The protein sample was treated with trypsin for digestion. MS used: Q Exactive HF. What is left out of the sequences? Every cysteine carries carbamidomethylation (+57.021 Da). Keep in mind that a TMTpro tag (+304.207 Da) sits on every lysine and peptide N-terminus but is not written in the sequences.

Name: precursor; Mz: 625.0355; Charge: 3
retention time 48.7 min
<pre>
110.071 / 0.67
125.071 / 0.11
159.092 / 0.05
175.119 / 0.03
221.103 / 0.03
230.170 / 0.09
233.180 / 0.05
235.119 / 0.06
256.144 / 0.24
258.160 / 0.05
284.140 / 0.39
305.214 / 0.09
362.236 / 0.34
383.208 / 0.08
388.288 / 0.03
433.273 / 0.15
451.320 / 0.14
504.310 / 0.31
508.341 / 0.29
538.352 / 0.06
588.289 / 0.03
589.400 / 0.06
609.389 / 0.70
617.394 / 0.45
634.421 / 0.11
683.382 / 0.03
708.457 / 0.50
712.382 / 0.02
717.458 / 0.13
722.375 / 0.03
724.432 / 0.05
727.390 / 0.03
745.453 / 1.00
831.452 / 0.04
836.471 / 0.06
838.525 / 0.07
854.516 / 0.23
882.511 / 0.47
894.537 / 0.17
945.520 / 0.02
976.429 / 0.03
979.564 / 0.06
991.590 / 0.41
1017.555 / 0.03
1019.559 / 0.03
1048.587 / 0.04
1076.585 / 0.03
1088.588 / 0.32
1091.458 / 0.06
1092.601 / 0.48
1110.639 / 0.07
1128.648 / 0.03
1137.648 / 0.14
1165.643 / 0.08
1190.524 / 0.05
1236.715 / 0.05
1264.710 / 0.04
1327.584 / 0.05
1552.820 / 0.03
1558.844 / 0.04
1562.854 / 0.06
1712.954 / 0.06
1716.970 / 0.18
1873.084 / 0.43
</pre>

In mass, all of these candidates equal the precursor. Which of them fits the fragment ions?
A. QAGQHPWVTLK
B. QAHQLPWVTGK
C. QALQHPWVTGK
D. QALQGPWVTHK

C; QALQHPWVTGK.

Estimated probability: 99%
Assignments:
745.45: b4+
609.39: y3+
110.07: H immonium
708.46: y4+
882.51: b5+
617.39: b3+
1873.08: precursor+
991.59: y6+
284.14: internal PW
504.31: b2+
508.34: y2+
256.14: internal PW-CO
854.52: a5+
894.54: y5+
433.27: b1+
451.32: y1+
1137.65: a7+
717.46: a4+
305.21: whole tag
1165.64: b7+
383.21: internal PWV
1110.64: y7-H2O+
589.40: a3+
979.56: b6+
235.12: internal HP
1236.72: a8+
159.09: W immonium
1264.71: b8+
683.38: b9++
1128.65: y7+